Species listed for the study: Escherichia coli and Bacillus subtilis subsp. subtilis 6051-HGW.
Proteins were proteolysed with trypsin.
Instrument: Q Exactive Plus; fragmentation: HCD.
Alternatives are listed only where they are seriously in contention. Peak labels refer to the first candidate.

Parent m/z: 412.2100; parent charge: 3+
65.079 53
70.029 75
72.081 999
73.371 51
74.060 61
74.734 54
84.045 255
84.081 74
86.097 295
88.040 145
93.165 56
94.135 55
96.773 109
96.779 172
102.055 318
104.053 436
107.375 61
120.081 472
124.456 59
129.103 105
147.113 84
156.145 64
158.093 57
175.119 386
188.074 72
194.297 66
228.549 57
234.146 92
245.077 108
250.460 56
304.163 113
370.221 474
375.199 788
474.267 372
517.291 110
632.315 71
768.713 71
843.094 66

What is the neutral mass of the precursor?
By the relation M = (m/z − 1.00728) × 3, M is 1233.608 Da.

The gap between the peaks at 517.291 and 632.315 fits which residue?
Gap: 115.024 | Match: aspartate (D) | Residue mass: 115.027

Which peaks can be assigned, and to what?
72.081 → Imm-V
84.045 → Imm-E-H2O
88.040 → Imm-D
102.055 → Imm-E
120.081 → Imm-F
158.093 → y1-NH3
175.119 → y1
245.077 → DE internal
304.163 → y2
370.221 → b4
375.199 → y3
474.267 → y4
517.291 → b5
632.315 → b6

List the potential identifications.
RGVGFDEVAER
Confidence: high